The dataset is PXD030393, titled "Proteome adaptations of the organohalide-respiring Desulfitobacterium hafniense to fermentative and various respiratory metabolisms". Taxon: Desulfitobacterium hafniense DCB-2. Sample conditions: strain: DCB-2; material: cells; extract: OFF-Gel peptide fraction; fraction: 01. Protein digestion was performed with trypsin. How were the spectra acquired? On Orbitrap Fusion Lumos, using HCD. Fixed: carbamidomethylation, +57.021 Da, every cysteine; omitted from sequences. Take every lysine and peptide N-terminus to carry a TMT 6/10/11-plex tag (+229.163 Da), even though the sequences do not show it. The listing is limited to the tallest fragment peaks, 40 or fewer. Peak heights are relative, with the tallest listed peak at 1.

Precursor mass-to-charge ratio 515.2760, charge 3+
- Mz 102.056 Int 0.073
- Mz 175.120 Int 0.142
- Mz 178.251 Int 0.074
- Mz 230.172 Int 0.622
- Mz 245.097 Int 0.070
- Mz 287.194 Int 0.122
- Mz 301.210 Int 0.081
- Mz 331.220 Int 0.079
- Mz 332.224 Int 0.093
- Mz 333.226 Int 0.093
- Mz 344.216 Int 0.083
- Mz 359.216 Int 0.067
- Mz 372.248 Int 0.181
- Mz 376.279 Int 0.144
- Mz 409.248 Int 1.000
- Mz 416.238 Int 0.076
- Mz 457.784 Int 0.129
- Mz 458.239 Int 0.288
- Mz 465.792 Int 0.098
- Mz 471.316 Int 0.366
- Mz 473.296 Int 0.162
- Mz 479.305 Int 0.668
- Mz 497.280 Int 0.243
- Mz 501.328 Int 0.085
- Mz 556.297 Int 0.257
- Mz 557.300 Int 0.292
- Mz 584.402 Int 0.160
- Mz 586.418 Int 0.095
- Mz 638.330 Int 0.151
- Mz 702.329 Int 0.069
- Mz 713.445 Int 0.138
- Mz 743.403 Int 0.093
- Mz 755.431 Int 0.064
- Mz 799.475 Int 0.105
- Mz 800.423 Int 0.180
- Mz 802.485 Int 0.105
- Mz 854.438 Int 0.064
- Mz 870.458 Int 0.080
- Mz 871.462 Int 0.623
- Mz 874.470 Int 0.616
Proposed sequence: AAVIEEPM(+15.99)PADR
Certainty: very high, 99%
Modified residues: oxidation on M8; Chemical formula: C63[13C]4H111N16[15N]O22S; Mass error: +9.5 ppm; Intensity explained: 28%; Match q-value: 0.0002; Protein match: Uncharacterized protein (Dhaf_0589, B8FV09); Neutral mass: 1542.806 Da; Residues whose order the peaks leave open: P7-M8, P9-D11
Assigned peaks: 102.056: E immonium | 175.120: y1 | 230.172: intact tag | 301.210: b1 | 372.248: b2 | 458.239: y4 | 471.316: b3 | 584.402: b4 | 638.330: y6-CH4SO | 702.329: y6 | 713.445: b5